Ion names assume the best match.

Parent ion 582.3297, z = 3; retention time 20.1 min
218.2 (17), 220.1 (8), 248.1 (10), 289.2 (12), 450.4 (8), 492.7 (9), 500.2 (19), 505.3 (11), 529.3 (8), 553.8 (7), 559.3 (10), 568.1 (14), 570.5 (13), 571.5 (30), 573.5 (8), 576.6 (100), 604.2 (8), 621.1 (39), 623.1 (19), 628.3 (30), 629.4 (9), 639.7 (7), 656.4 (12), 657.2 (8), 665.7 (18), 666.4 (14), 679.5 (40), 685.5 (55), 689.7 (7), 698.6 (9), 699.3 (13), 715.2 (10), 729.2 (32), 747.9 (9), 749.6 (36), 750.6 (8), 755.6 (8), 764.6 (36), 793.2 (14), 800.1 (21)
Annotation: 218.2 -> y_2 +AK, 289.2 -> y_3 +A, 571.5 -> y_12++, 621.1 -> y_13++ +V, 685.5 -> y_14++ +E, 749.6 -> y_15++ +K, 500.2 -> y_15+++, 793.2 -> y_16++ +S, 529.3 -> y_16+++, 248.1 -> b_2 +C[Carbamidomethyl]S, 505.3 -> b_4 +KE, 604.2 -> b_5 +V, 623.1 -> b_12++, 679.5 -> b_13++ +I, 729.2 -> b_14++ +V, 764.6 -> b_15++ +A, 800.1 -> b_16++ +A, 755.6 -> b_15-H2O++, 220.1 -> a_2, 576.6 -> p-H2O+++
Peptide call: C[Carbamidomethyl]SKEVATAIRGAIVAAK, probability 99%
Formula: C74H133N23O23S; Calculated mass: 1743.9665 Da; Mass error: +0.4 ppm; Share of listed intensity explained: 70%; Backbone bonds with an ion: 10 of 16; Neutral mass: 1743.967 Da

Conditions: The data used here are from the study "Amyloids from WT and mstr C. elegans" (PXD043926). Sample organism: Caenorhabditis elegans. Young adult worms homogenized in NP-40 lysis buffer, Benzonase-treated; insoluble pellet washed, amyloids recovered in water washes and salted out with 200 mM NaCl; trypsin and chymotrypsin digestion; Orbitrap Fusion Lumos LC-MS/MS. Experimental condition: strain: N2; genotype: wild type; material: whole worms; time: young adult; extract: amyloid enrichment (water-recovered, NaCl-precipitated insoluble fraction). Cleaved with trypsin. Tandem mass spectra were obtained on Orbitrap Fusion Lumos by means of HCD fragmentation. MS2 resolution: low (0.5 m/z tolerance).